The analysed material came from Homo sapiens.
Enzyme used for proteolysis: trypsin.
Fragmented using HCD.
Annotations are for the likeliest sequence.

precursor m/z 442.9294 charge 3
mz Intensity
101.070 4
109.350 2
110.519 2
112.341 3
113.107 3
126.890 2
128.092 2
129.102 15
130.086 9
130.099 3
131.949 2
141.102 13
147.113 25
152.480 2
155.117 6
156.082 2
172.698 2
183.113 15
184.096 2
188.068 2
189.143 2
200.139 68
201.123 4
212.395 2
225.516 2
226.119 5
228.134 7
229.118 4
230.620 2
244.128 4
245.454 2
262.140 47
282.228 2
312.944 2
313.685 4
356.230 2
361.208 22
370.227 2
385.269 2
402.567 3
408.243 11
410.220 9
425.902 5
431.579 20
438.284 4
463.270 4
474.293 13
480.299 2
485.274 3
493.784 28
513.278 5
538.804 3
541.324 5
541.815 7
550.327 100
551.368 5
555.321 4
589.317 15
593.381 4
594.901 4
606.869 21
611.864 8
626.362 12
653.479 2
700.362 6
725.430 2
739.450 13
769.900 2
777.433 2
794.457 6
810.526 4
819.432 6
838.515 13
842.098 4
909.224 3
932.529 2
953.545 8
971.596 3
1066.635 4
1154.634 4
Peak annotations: 101.07: imm. Q; 129.10: y_1-H2O+; 130.09: y_1-NH3+; 147.11: y_1+; 200.14: a_2+; 201.12: int(DL-CO); 228.13: b_2+; 229.12: int(DL); 244.13: y_2-H2O+; 262.14: y_2+; 361.21: y_3+; 474.29: y_4+; 485.27: y_8-NH3++; 493.78: y_8++; 513.28: int(RLQD); 541.32: y_9-H2O++; 541.82: y_9-NH3++; 550.33: y_9++; 589.32: y_5+; 593.38: b_5-NH3+; 606.87: y_10++
Likeliest peptide: NILRLQDLVDK
Estimated confidence: 0.50
Also possible: NLLRLQDLVDK - 0.50
Measured neutral mass: 1325.766 Da